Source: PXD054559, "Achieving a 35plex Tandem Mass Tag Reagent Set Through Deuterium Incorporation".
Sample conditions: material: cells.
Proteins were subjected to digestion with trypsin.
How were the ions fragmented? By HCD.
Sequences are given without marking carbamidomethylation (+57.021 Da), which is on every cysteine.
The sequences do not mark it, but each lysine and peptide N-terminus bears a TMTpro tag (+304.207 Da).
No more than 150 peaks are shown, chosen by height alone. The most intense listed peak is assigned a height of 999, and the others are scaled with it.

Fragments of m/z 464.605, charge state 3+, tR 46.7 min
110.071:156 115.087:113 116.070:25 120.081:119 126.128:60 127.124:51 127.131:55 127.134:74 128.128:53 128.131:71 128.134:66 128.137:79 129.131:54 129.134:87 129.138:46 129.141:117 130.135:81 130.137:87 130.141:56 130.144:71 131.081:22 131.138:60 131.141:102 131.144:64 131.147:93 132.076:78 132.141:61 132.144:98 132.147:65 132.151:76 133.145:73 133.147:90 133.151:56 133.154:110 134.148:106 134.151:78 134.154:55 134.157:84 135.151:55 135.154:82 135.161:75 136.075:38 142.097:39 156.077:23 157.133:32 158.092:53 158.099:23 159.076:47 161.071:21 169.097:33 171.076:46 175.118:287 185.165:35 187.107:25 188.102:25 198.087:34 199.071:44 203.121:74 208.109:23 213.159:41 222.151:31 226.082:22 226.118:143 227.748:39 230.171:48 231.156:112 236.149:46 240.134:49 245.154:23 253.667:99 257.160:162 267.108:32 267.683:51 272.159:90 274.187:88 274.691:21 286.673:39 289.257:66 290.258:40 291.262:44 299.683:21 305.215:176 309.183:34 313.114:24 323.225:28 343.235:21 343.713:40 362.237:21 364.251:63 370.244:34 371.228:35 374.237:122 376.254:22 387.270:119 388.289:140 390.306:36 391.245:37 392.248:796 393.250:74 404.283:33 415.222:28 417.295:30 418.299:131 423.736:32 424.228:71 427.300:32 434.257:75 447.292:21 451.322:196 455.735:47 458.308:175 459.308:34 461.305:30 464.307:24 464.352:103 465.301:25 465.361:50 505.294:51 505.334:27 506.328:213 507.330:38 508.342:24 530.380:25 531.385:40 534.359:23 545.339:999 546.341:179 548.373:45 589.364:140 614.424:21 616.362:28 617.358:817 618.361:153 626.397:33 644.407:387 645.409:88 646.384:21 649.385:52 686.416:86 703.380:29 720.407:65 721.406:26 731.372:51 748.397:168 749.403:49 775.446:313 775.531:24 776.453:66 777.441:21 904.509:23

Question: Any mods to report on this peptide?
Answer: No modification to report.

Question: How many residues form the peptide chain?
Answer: Peptide length = 10 residues.

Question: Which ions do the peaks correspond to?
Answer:
y1+ +R: 175.118
y2+ +V: 274.187
y3+ +I: 387.270
y4+ +A: 458.308
y5+ +S: 545.339
y6+ +V: 644.407
y7+ +M: 775.446
b1+ +S: 392.248
b3+ +PQ: 617.358
b4+ +M: 748.397
y1-NH3+: 158.092
y2-NH3+: 257.160
y3-NH3+: 370.244
y6-H2O+: 626.397
b4-NH3+: 731.372
a1+: 364.251
a2+: 461.305
a3+: 589.364
a4+: 720.407
internal-SA-CO: 131.081
internal-SA: 159.076
internal-VS-H2O: 169.097
internal-IV-CO: 185.165
internal-VS: 187.107
internal-IV: 213.159
internal-PQ: 226.118
internal-SAI: 272.159
internal-VSAI: 371.228
tag ion: 305.215
tag reporter: 126.128
tag reporter: 127.124
tag reporter: 127.131
tag reporter: 127.134
tag reporter: 128.128
tag reporter: 128.131
tag reporter: 128.134
tag reporter: 128.137
tag reporter: 129.131
tag reporter: 129.134
tag reporter: 129.138
tag reporter: 129.141
tag reporter: 130.135
tag reporter: 130.137
tag reporter: 130.141
tag reporter: 130.144
tag reporter: 131.138
tag reporter: 131.141
tag reporter: 131.144
tag reporter: 131.147
tag reporter: 132.141
tag reporter: 132.144
tag reporter: 132.147
tag reporter: 132.151
tag reporter: 133.145
tag reporter: 133.147
tag reporter: 133.151
tag reporter: 133.154
tag reporter: 134.148
tag reporter: 134.151
tag reporter: 134.154
tag reporter: 134.157
tag reporter: 135.151
tag reporter: 135.154
tag reporter: 135.161
b1+ isotope: 393.250
y4+ isotope: 459.308
y5+ isotope: 546.341
b3+ isotope: 618.361
y6+ isotope: 645.409
a4+ isotope: 721.406
b4+ isotope: 749.403
y7+ isotope: 776.453

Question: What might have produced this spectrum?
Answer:
1) SPQMVSAIVR	confident, 99%

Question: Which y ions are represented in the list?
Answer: y1, y2, y3, y4, y5, y6 and y7.